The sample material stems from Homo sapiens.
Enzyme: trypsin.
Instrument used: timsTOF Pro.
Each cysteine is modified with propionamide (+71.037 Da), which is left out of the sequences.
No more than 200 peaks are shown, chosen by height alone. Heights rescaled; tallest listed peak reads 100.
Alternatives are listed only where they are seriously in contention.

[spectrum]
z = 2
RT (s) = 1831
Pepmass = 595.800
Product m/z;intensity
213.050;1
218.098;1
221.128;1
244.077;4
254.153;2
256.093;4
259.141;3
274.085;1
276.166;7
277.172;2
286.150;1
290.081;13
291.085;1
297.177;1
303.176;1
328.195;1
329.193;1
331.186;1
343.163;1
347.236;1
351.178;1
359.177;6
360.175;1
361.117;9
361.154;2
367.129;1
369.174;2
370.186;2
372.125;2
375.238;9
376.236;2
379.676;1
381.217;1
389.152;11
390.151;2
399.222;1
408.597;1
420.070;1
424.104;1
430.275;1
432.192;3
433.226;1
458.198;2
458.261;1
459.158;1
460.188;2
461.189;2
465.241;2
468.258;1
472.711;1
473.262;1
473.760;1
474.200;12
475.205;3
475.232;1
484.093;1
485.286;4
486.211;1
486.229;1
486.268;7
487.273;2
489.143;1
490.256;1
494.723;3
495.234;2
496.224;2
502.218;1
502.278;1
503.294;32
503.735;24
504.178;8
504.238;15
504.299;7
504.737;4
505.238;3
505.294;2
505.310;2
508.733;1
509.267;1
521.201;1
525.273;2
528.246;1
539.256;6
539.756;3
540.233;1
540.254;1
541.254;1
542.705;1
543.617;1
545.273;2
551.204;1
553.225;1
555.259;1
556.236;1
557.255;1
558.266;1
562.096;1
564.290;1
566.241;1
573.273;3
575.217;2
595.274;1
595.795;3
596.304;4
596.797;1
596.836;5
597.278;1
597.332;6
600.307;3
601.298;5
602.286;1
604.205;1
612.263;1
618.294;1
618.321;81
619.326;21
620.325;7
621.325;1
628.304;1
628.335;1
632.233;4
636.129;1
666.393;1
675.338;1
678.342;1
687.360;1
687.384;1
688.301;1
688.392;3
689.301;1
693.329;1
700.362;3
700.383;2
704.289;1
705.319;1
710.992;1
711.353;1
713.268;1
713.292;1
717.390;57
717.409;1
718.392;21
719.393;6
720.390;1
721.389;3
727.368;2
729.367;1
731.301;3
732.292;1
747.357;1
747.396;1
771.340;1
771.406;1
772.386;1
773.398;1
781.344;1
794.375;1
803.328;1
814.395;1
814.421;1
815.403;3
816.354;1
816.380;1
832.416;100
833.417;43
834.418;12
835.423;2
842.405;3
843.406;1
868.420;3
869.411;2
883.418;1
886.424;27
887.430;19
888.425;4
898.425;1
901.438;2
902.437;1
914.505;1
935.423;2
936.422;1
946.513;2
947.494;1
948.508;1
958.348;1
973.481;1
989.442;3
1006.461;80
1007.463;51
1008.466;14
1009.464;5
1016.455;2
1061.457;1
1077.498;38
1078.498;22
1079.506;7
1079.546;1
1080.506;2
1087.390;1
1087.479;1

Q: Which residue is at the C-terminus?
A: Arginine, i.e. R.

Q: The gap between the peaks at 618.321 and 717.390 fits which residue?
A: The distance between the peaks is 99.069, which fits the residue mass of valine (V), 99.068.

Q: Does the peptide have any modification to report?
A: The answer is no.

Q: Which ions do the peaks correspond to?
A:
- y2, 276.166
- y3, 375.238
- y4, 503.294
- y5, 618.321
- y6, 717.390
- y7, 832.416
- y8, 1006.461
- y8 2+, 503.735
- y9, 1077.498
- y9 2+, 539.256
- b3, 359.177
- b4, 474.200
- b5, 573.273
- b6, 688.301
- b7, 816.354
- y2-NH3, 259.141
- y4-H2O, 485.286
- y4-NH3, 486.268
- y5-H2O, 600.307
- y5-NH3, 601.298
- y6-NH3, 700.362
- y7-H2O, 814.395
- y7-NH3, 815.403
- y8-NH3, 989.442
- y8-H2O 2+, 494.723
- b5-H2O, 555.259
- a3, 331.186
- a5, 545.273
- p 2+, 595.795
- internal-CD, 290.081
- internal-VDQ, 343.163
- internal-ACD, 361.117
- internal-CDV, 389.152
- internal-ACDV, 460.188
- internal-CDVD, 504.178
- y2 iso1, 277.172
- internal-CD iso1, 291.085
- internal-CDV iso1, 390.151
- b4 iso1, 475.205
- y4-NH3 iso1, 487.273
- y8 2+ iso1, 504.238
- y8 2+ iso2, 504.737
- y8 2+ iso3, 505.238
- y9 2+ iso1, 539.756
- y9 2+ iso2, 540.254
- y5 iso1, 619.326
- y5 iso2, 620.325
- y5 iso3, 621.325
- b6 iso1, 689.301
- y6 iso1, 718.392
- y6 iso2, 719.393
- y6 iso3, 720.390
- y7 iso1, 833.417
- y7 iso2, 834.418
- y7 iso3, 835.423
- y8 iso1, 1007.463
- y8 iso2, 1008.466
- y8 iso3, 1009.464
- y9 iso1, 1078.498
- y9 iso2, 1079.506
- y9 iso3, 1080.506

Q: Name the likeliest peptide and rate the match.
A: LACDVDQVTR (99%)